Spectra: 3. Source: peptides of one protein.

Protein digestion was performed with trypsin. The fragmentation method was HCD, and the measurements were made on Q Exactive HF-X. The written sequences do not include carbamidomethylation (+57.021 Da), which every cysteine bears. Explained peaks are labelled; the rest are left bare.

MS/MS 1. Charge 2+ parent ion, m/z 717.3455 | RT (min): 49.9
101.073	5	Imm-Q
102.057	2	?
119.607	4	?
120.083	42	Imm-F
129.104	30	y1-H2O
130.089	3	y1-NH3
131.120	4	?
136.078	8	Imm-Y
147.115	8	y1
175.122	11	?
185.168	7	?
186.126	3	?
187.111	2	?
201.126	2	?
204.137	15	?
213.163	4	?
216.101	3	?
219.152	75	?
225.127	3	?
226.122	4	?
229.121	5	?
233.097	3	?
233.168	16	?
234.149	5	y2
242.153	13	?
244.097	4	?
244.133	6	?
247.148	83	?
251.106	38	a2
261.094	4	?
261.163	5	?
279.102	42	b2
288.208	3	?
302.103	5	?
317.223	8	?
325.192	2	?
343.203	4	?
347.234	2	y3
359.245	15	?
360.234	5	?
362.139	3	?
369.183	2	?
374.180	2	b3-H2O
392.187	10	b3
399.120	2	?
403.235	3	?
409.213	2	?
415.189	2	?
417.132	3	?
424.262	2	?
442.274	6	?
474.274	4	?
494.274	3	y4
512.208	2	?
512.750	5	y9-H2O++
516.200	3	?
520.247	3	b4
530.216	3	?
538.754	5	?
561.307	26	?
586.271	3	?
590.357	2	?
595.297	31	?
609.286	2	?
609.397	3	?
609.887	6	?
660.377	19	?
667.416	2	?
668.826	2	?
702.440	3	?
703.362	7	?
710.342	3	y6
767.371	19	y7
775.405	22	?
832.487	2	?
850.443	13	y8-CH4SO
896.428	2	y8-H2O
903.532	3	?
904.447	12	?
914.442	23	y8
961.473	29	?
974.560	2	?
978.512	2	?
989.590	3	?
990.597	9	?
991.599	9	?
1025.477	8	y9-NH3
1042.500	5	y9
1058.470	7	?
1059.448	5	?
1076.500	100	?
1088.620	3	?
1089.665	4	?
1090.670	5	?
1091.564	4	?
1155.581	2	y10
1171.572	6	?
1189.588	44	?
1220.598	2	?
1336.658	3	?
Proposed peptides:
1. DYLQFGTDM[Oxidation]LSK (secure, 99%)
Likely also present: VDKVGNLQFIIGK, 2+, precursor 715.93. Ions: 204.137: y2, 317.223: y3, 343.203: b3, 442.274: b4, 989.590: y9

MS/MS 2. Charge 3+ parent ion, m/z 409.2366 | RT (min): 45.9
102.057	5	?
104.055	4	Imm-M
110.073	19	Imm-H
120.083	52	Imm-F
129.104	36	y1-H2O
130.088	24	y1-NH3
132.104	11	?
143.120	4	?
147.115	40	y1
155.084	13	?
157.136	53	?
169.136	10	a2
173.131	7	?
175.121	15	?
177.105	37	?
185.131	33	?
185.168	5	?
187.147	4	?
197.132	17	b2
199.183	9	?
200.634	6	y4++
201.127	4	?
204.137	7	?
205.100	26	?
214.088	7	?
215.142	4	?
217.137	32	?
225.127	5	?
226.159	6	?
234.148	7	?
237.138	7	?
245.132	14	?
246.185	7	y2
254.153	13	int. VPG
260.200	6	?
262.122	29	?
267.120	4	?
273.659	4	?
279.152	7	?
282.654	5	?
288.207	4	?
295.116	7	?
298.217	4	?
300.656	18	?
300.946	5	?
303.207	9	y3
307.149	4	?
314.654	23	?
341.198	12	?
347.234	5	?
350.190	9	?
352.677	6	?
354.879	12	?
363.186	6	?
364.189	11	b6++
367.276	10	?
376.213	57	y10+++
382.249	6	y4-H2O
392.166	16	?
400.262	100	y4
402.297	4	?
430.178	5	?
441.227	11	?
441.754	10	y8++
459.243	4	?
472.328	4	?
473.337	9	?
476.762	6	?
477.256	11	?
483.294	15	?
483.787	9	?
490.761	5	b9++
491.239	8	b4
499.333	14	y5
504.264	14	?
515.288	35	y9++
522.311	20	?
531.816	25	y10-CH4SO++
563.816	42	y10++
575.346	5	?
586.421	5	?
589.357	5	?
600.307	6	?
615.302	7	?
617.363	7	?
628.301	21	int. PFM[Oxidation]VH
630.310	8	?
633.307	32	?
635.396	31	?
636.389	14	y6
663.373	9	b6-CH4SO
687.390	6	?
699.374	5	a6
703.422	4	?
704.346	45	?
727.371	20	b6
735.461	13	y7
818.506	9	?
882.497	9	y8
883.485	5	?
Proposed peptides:
1. VPFM[Oxidation]VHVPGVK (secure, 99%)

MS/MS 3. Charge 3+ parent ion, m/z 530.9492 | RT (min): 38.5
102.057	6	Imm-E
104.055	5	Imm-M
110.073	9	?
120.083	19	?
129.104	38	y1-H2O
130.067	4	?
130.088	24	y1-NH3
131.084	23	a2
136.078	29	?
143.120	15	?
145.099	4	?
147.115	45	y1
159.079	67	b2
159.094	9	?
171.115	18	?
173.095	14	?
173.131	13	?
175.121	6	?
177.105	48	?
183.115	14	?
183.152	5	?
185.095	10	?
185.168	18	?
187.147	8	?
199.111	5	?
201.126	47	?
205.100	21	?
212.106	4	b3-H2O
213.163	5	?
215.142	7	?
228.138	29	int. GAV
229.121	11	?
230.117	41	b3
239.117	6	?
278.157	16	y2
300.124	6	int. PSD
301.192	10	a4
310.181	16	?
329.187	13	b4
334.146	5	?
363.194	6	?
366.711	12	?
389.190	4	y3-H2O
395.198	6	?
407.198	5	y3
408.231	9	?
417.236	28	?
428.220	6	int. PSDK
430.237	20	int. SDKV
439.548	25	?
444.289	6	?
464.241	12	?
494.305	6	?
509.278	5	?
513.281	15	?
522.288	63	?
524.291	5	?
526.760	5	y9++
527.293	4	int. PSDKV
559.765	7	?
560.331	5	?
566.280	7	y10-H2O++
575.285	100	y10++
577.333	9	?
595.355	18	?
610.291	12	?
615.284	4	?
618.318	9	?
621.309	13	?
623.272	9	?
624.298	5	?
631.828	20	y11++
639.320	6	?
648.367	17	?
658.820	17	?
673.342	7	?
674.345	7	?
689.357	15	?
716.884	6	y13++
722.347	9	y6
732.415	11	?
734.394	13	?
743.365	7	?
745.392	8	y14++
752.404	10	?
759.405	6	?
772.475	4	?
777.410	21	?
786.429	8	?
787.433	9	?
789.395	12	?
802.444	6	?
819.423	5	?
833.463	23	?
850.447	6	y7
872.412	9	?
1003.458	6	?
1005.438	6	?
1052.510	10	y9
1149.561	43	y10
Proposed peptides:
1. TGAVIPSDKVTDEMK (secure, 99%)

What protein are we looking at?
Lipoteichoic acid synthase (ltaSB, A0A1D2LX46, Brochothrix thermosphacta).

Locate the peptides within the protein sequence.
VPFMVHVPGVK (509-519), DYLQFGTDMLSK (546-557), TGAVIPSDKVTDEMK (587-601).

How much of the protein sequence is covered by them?
6% of the sequence (38 out of 657 residues).